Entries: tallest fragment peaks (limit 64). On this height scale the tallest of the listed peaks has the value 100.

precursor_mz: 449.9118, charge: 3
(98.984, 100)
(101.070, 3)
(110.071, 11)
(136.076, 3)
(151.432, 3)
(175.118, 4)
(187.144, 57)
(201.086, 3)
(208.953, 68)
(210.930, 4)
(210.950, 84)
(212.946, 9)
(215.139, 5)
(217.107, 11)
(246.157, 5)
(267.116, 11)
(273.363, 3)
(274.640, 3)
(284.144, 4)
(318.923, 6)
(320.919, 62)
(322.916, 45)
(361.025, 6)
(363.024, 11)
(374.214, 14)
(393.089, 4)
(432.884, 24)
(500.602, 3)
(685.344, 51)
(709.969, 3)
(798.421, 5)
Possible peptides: no confident match
Measured neutral mass: 1346.714 Da

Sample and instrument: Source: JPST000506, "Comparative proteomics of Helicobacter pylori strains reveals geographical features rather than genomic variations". Digestion enzyme: trypsin.